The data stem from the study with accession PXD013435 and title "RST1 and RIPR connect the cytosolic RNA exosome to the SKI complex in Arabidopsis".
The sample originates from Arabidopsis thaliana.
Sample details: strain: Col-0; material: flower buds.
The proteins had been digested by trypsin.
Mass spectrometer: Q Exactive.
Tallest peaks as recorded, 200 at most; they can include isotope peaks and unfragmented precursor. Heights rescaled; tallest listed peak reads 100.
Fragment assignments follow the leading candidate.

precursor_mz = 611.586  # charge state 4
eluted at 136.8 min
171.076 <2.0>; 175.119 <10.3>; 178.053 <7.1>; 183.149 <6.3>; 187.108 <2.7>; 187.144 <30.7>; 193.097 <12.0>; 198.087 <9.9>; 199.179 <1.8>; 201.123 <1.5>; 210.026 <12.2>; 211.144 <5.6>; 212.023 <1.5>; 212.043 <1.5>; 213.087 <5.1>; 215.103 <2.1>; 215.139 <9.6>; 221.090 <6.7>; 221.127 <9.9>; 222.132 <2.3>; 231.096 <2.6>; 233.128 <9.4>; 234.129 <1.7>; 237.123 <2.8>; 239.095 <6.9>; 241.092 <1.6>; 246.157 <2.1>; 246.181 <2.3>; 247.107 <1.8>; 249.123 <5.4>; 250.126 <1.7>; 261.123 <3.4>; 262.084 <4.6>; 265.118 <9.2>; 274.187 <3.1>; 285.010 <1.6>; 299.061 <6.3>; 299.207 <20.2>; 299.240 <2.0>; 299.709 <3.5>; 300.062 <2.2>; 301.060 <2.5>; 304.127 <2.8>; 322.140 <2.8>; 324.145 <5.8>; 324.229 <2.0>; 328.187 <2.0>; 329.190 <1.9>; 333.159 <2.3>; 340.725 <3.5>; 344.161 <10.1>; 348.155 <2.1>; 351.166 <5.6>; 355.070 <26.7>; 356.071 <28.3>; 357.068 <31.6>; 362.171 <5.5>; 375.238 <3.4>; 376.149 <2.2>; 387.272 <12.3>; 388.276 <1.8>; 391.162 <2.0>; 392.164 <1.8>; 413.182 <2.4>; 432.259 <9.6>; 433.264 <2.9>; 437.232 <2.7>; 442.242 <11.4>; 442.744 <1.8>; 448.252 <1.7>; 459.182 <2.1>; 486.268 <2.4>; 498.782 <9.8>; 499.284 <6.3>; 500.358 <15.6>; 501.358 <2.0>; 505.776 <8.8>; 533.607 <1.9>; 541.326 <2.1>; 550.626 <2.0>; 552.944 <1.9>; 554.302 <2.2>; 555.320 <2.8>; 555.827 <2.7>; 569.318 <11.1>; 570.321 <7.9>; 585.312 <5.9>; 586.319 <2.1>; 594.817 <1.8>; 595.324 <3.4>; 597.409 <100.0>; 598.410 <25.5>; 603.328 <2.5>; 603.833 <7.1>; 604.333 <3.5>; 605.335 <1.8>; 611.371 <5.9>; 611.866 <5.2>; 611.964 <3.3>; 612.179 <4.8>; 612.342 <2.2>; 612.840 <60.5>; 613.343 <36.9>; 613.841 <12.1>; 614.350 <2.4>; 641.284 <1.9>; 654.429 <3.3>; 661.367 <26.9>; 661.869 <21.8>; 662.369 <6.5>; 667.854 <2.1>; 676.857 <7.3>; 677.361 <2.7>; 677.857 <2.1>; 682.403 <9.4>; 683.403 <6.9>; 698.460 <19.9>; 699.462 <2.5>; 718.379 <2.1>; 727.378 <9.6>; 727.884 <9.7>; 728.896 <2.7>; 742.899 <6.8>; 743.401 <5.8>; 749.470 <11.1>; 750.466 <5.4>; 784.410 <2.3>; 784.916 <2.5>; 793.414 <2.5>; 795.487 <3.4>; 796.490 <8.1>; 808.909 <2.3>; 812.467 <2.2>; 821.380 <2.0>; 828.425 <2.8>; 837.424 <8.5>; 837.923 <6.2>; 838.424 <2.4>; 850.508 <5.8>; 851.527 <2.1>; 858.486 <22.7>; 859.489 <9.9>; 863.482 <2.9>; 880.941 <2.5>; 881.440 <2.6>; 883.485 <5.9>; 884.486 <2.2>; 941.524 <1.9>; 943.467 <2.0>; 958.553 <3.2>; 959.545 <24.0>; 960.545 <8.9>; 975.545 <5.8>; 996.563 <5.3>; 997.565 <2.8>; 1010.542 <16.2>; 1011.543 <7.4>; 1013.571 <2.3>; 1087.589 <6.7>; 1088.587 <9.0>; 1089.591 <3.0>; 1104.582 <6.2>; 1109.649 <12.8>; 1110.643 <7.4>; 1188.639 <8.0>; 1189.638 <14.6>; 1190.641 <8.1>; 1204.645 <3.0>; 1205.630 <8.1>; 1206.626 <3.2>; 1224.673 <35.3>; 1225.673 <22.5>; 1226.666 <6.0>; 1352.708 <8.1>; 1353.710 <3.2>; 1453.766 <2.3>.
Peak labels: y1 +R = 175.119; y2 +V = 274.187; y3 +I = 387.272; y4 +L = 500.358; y5 +P = 597.409; y5²⁺ = 299.207; y6 +T = 698.460; y7 +C(cam) = 858.486; y19⁴⁺ = 586.319; b2 +TL = 215.139; b5²⁺ +FHR = 328.187; b7 +LD = 883.485; b7²⁺ = 442.242; b8 +L = 996.563; b8²⁺ = 498.782; b9 +I = 1109.649; b10 +D = 1224.673; b11²⁺ +P = 661.367; b12²⁺ +Y = 742.899; y6-H2O²⁺ = 340.725; y8-H2O = 941.524; y9-H2O = 1104.582; b10-H2O²⁺ = 603.833; b13-H2O²⁺ = 784.410; b13-NH3²⁺ = 784.916; a2 = 187.144; int(PL-CO) = 183.149; int(PL) = 211.144; int(DP) = 213.087; int(PY-CO) = 233.128; int(YT-CO) = 237.123; int(YT-H2O) = 247.107; int(PY) = 261.123; int(TC(cam)) = 262.084; int(YT) = 265.118; int(PLI) = 324.229; int(PYT-H2O) = 344.161; int(PYT) = 362.171; int(DPY) = 376.149; int(PY-CO) 13C = 234.129; y5²⁺ 13C = 299.709; y3 13C = 388.276; b7²⁺ 13C = 442.744; b8²⁺ 13C = 499.284; y4 13C = 501.358; y5 13C = 598.410; b10-H2O²⁺ 13C = 604.333; b11²⁺ 13C = 661.869; b11²⁺ 13C2 = 662.369; y6 13C = 699.462; b12²⁺ 13C = 743.401; y7 13C = 859.489; b7 13C = 884.486; b8 13C = 997.565; b9 13C = 1110.643; b10 13C = 1225.673; b10 13C2 = 1226.666
Ranking:
* TLFHRLDLIDPYTC(cam)TPLIVR 99%
Explained intensity: 45% | Backbone bonds with an ion: 16 of 19 | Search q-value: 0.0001 | Precursor neutral mass: 2442.315 Da